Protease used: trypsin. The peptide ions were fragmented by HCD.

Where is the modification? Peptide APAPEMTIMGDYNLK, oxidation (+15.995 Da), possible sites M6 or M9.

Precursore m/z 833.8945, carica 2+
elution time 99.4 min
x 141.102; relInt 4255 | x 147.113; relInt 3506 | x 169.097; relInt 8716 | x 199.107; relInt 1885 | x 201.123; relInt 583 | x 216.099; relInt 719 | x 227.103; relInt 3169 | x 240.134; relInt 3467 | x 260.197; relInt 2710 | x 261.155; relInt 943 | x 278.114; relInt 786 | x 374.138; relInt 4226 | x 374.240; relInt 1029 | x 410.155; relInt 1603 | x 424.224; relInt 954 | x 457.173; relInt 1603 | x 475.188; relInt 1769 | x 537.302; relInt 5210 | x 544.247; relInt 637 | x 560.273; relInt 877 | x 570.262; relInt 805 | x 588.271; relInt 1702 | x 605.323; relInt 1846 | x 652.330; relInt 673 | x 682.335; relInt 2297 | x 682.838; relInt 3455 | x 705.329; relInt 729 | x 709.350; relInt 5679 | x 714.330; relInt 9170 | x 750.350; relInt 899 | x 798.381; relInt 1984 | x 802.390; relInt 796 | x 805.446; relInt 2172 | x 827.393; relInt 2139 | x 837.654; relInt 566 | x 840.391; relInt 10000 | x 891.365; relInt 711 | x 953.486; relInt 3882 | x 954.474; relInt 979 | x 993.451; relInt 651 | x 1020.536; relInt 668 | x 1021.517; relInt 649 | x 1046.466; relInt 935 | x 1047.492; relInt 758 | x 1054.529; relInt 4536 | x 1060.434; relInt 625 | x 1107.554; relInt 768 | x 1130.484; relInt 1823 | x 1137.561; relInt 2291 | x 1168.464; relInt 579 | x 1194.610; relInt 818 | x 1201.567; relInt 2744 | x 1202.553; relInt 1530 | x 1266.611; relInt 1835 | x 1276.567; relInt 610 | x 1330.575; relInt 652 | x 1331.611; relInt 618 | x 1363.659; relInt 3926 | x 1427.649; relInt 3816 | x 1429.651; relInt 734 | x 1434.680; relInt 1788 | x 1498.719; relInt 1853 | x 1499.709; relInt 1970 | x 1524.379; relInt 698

M6, not M9, is consistent with y7 at 840.391, y8 at 953.486 and y9 at 1054.529. The modification is on M6: APAPEM(ox)TIMGDYNLK.

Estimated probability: 99%
Assignments: {"y1": 147.113, "y2": 260.197, "y3": 374.240, "y4": 537.302, "y5": 652.330, "y6": 709.350, "y7": 840.391, "y8": 953.486, "y9": 1054.529, "y10": 1201.567, "y12": 1427.649, "y12 2+": 714.330, "y14 2+": 798.381, "b2": 169.097, "b3": 240.134, "b8": 827.393, "b11": 1130.484, "y10-CH4SO": 1137.561, "y11-CH4SO": 1266.611, "y12-CH4SO": 1363.659, "y12-CH4SO 2+": 682.335, "y12-H2O 2+": 705.329, "a2": 141.102, "internal-PE-CO": 199.107, "internal-PE": 227.103, "internal-YN": 278.114, "internal-PEM(ox)": 374.138, "internal-PEM(ox)T": 475.188, "internal-PEM(ox)TI": 588.271, "y12-CH4SO 2+ isotope": 682.838}